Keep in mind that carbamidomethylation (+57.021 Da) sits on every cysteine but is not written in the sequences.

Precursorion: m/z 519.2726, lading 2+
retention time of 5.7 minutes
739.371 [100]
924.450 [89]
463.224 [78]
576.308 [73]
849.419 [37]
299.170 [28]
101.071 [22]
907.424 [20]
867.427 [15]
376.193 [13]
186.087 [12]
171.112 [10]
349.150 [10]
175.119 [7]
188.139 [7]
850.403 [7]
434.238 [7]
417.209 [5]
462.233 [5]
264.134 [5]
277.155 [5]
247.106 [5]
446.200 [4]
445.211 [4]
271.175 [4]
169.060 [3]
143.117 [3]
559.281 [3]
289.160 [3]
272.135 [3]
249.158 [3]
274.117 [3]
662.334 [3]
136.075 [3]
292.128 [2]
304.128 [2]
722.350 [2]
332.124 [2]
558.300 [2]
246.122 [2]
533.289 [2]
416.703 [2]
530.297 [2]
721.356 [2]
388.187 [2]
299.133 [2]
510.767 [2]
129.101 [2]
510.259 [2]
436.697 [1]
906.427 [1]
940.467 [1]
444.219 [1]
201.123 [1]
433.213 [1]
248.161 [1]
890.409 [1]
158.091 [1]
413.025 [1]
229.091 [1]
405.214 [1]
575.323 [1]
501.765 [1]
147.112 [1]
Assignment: IGQYLSSNR (0.99)
PTMs: none
Molecular formula: C44H72N14O15
Precursor mass error: +0.5 ppm
Matched intensity: 91%
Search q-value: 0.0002
Assigned peaks:
101.07,immonium Q
136.08,immonium Y
143.12,a2
158.09,y1-17
171.11,b2
175.12,y1
186.09,int GQ
201.12,int LS
249.16,int YL-28
264.13,int QY-28
271.18,a3
272.14,y2-17
277.16,int YL
289.16,y2
292.13,int QY
299.17,b3
349.15,int GQY
376.19,y3
405.21,int QYL
434.24,a4
444.22,b4-18
445.21,b4-17
446.20,y4-17
462.23,b4
463.22,y4
559.28,y5-17
575.32,b5
576.31,y5
721.36,y6-18
722.35,y6-17
739.37,y6
849.42,y7-18
850.40,y7-17
867.43,y7
907.42,y8-17
924.45,y8

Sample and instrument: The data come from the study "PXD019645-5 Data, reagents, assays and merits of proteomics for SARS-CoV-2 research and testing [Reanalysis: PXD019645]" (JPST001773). Digestion protease: trypsin. MS instrument: Orbitrap Fusion Lumos.